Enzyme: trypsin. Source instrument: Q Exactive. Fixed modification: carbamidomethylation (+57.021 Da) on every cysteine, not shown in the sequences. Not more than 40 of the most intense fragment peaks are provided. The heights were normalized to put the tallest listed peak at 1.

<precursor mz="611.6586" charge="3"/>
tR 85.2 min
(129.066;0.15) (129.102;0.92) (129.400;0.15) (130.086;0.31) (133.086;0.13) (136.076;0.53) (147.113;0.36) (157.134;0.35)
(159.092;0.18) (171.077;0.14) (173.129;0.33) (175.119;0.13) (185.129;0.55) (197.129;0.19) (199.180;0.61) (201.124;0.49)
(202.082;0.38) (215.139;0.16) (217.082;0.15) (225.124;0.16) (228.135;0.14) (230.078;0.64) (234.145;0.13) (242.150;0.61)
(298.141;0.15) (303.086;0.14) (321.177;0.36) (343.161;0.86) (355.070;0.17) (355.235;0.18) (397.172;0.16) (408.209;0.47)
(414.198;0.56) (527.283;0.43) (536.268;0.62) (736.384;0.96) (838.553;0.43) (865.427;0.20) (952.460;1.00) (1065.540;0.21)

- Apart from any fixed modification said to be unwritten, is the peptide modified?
  None.

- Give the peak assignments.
  129.102 = y1-H2O+, 130.086 = y1-NH3+, 147.113 = y1+, 157.134 = internal-IA-CO, 173.129 = internal-LS-CO, 185.129 = internal-IA, 201.124 = internal-LS, 202.082 = a2+, 217.082 = internal-SE, 230.078 = b2+, 234.145 = y2+, 242.150 = internal-LQ, 321.177 = y3+, 343.161 = b3+, 355.235 = internal-LLQ, 397.172 = b4-NH3+, 408.209 = y4+, 414.198 = b4+, 527.283 = b5+, 536.268 = y5+, 736.384 = y7+, 865.427 = y8+, 952.460 = y9+, 1065.540 = y10+

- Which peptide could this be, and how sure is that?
  1) NDIALLQLSESIQSSSK [0.99]

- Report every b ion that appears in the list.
  b2, b3, b4 and b5.

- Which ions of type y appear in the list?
  y1, y2, y3, y4, y5, y7, y8, y9 and y10.

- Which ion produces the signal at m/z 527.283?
  Ion: b5+. m/z: 527.283. Corresponds to the first 5 residues (NDIAL), charge 1+.